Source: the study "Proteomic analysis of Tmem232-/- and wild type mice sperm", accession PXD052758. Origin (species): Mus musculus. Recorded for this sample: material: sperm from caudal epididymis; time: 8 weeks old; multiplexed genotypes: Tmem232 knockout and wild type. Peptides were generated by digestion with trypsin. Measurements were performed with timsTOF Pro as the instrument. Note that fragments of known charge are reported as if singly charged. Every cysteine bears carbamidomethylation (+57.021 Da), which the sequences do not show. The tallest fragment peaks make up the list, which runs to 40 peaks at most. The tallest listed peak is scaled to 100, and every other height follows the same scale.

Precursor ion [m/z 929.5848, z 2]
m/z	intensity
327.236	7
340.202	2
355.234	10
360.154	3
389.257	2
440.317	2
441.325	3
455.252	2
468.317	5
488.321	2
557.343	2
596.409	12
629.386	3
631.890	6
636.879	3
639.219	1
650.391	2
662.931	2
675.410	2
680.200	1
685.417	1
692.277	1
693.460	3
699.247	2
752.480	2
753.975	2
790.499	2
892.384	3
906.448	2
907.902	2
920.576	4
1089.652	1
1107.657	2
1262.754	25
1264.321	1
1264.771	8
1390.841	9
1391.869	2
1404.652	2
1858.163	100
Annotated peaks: 327.236 -> a4 | 355.234 -> b4 | 389.257 -> y3 | 468.317 -> b5 | 488.321 -> y4 | 596.409 -> b6 | 629.386 -> b13++ | 631.890 -> y12++ | 685.417 -> y6-NH3 | 693.460 -> b7 | 752.480 -> y14++ | 920.576 -> prec-H2O++ | 1262.754 -> y12 | 1390.841 -> y13 | 1858.163 -> prec
Possible sequences:
- LAGLLKPGGHLVTLVTLR (0.90)
Molecular formula: C86H152N24O21; Theoretical neutral mass: 1857.1564 Da; From protein: Indolethylamine N-methyltransferase (Inmt, P40936); Position in protein: 184-201; Order taken from the database: L1-L4, G8-T13, T16-R18